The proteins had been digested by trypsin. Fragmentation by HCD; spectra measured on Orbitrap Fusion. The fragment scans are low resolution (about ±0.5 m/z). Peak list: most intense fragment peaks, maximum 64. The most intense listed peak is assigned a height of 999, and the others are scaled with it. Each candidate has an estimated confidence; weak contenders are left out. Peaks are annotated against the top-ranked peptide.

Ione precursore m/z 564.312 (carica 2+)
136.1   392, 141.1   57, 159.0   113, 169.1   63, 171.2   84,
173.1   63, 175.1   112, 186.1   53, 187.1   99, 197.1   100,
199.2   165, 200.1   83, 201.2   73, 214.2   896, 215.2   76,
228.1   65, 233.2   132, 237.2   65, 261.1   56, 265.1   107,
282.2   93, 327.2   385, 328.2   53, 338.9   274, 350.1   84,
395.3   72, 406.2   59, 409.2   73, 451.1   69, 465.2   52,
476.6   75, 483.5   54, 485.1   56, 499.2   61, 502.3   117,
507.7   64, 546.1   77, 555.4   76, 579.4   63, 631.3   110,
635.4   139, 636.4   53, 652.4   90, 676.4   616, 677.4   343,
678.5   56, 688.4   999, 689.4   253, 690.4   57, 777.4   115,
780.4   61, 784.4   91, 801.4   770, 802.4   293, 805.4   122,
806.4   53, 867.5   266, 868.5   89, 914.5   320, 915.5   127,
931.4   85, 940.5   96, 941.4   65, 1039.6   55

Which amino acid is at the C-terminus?
R = arginine.

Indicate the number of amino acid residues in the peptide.
10 amino acid residues.

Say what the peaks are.
y(1) at 175.1, y(4) at 502.3, y(5) at 631.3, y(6) at 688.4, y(7) at 801.4, y(8) at 914.5, b(2) at 214.2, b(3) at 327.2, y(7)-NH3 at 784.4, b(2)-NH3 at 197.1, a(2) at 186.1, precursor-H2O++ at 555.4, y(6) isotope at 689.4, y(7) isotope at 802.4, y(8) isotope at 915.5

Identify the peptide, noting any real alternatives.
VNILGEQAQR
Estimated probability: 99%

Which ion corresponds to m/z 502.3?
The ion observed at m/z 502.3 is y(4). It represents the last 4 residues (QAQR), charge 1+.